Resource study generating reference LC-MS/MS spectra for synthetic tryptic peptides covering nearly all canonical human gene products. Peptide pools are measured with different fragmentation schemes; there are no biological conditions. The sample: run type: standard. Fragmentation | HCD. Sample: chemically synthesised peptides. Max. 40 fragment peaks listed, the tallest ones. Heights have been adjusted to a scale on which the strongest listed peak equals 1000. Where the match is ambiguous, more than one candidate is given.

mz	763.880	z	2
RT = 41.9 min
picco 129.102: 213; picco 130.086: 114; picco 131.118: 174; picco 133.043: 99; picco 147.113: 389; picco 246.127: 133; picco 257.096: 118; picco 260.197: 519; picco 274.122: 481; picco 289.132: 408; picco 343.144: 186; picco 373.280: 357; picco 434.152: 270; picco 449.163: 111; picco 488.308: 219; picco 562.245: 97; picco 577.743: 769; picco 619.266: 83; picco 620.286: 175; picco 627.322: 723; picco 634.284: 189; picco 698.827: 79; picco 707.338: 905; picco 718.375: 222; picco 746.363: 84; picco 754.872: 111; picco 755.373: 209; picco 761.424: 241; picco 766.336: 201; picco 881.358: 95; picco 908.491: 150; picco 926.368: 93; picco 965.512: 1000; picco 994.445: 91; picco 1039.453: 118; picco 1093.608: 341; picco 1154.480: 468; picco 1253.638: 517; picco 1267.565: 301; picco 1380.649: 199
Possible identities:
1. LC(cam)C(cam)KGFC(cam)IDILK - 99%
PTMs: carbamidomethylation on C2, carbamidomethylation on C3 and carbamidomethylation on C7
Theoretical neutral mass: 1525.7455 Da
Order taken from the database: none
Fragment matches:
| m/z | ion |
|---|---|
| 965.512 | y8 |
| 707.338 | y11(2+) |
| 577.743 | b9(2+) |
| 627.322 | y10(2+) |
| 260.197 | y2 |
| 1253.638 | y10 |
| 274.122 | b2 |
| 1154.480 | b9 |
| 289.132 | internal C(cam)K |
| 147.113 | y1 |
| 373.280 | y3 |
| 1093.608 | y9 |
| 1267.565 | b10 |
| 434.152 | b3 |
| 761.424 | y6 |
| 488.308 | y4 |
| 129.102 | y1-H2O |
| 755.373 | p-NH3(2+) |
| 766.336 | b6 |
| 1380.649 | b11 |
| 634.284 | b10(2+) |
| 908.491 | y7 |
| 246.127 | a2 |
| 1039.453 | b8 |
| 130.086 | y1-NH3 |
| 449.163 | internal C(cam)C(cam)K |
| 754.872 | p-H2O(2+) |
| 133.043 | Imm-C(cam) |
| 562.245 | b4 |
| 926.368 | b7 |
| 619.266 | b5 |
| 698.827 | y11-NH3(2+) |